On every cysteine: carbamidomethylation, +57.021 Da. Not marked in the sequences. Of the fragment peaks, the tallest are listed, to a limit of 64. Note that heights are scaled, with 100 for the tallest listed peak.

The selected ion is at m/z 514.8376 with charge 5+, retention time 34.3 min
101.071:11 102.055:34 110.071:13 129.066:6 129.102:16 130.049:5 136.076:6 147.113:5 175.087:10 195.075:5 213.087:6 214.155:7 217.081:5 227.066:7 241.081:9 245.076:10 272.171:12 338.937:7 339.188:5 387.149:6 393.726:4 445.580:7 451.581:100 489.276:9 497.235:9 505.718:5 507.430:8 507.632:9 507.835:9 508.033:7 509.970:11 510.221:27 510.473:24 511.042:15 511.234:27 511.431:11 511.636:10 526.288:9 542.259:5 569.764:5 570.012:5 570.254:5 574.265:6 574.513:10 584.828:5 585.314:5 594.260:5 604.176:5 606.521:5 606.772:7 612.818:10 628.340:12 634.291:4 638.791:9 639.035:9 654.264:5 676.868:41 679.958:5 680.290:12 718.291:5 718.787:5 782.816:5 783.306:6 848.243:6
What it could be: {"EDEDDEDEQIPSHPPRRPSHGK": "very likely, 90%"}
Modified residues: none
Precursor error: +3.4 ppm
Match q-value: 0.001
Measured neutral mass: 2569.152 Da
Peptide ends: one end was not made by the enzyme
Order not shown by the fragments: E1-D2, E3-D5, E6-D7, E8-Q9, H13-G21
Assignments: 451.581: y12+++, 676.868: y12++, 102.055: a1, 511.234: precursor-H2O^5, 129.102: y1-H2O, 110.071: immonium H, 628.340: y11++, 101.071: immonium Q, 511.431: precursor-NH3^5, 511.636: precursor-NH3^5 M+1, 245.076: b2, 489.276: y13+++, 227.066: b2-H2O, 848.243: b7, 584.828: y10++, 147.113: y1, 217.081: a2, 604.176: b5

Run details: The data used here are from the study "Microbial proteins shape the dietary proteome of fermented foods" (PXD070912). Experimental condition: material: tempeh; extract: SDS lysate, S-Trap tryptic peptides. The protease used was trypsin. Data were collected with HCD fragmentation on Orbitrap Exploris 480.